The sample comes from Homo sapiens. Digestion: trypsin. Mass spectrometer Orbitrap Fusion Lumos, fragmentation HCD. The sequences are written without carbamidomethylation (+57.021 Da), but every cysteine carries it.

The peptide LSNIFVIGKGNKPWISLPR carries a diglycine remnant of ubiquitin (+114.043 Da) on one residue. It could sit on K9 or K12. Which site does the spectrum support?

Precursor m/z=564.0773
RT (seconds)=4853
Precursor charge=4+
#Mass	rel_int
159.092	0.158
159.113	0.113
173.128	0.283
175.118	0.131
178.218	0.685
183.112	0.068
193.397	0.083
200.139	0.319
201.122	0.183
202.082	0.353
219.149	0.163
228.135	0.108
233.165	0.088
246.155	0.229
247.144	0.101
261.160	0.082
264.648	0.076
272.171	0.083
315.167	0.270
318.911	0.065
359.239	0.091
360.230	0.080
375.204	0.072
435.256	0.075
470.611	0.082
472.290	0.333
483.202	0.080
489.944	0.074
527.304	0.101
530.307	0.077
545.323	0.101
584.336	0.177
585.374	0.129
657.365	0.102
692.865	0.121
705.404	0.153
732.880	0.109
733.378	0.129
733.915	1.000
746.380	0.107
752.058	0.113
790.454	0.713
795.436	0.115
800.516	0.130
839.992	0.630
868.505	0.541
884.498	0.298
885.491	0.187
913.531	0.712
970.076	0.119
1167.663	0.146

The peptide is LSNIFVIGK[GG]GNKPWISLPR; the site is K9. Take y10++ at 584.336 and y10 at 1167.663: this evidence fits K9 and not K12.

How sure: very strong
Peak assignments: 159.092 imm(W), 173.128 a2, 175.118 y1, 183.112 b2-H2O, 201.122 b2, 202.082 int SN, 219.149 int FV-CO, 228.135 y4-NH3++, 233.165 int IF-CO, 247.144 int FV, 261.160 int IF, 272.171 y2, 315.167 b3, 360.230 int IFV, 375.204 int NIF, 470.611 y11+++, 472.290 y4, 527.304 y13+++, 584.336 y10++, 585.374 y5, 657.365 b6-NH3, 705.404 y11++, 733.915 y12++, 790.454 y13++, 839.992 y14++, 868.505 y7, 913.531 y15++, 970.076 y16++, 1167.663 y10